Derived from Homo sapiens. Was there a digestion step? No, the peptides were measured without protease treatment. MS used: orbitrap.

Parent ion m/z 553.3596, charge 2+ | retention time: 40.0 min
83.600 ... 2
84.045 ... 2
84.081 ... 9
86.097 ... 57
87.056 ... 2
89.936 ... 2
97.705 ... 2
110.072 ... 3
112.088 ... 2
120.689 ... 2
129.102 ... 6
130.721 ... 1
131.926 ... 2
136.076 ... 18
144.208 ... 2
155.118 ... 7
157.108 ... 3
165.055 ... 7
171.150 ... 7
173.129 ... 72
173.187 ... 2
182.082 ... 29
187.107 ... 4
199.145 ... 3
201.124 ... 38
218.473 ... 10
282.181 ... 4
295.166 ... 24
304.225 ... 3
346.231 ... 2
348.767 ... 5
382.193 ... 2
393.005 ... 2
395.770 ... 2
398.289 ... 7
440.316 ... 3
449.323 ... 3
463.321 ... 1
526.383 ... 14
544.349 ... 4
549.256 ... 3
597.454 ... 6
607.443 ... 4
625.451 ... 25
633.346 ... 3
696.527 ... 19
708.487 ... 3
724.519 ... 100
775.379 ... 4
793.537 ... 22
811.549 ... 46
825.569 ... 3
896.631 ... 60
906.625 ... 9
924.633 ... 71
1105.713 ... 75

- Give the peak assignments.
    182.082 y_1 +Y
  295.166 y_2 +I
  382.193 y_3 +S
  398.289 b_3 +RIK
  526.383 b_4 +K
  625.451 b_5 +V
  724.519 b_6 +V
  811.549 b_7 +S
  924.633 b_8 +I
  607.443 b_5-H2O
  304.225 b_5-H2O++
  793.537 b_7-H2O
  906.625 b_8-H2O
  597.454 a_5
  696.527 a_6
  544.349 p-H2O++
  1105.713 p
  171.150 int VV-CO
  173.129 int SI-CO
  187.107 int VS
  199.145 int VV
  201.124 int SI
  84.081 Imm-K-NH3
  86.097 Imm-L/I
  112.088 Imm-R-NH3
  136.076 Imm-Y

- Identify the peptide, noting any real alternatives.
  RIKKVVSIY
Reliability: very high

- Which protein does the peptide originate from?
  AP-1 complex subunit gamma-1 (AP1G1, O43747), residues 543 to 551.

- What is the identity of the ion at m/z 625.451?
  Ion: b_5. m/z: 625.451. Corresponds to the first 5 residues (RIKKV), charge 1+.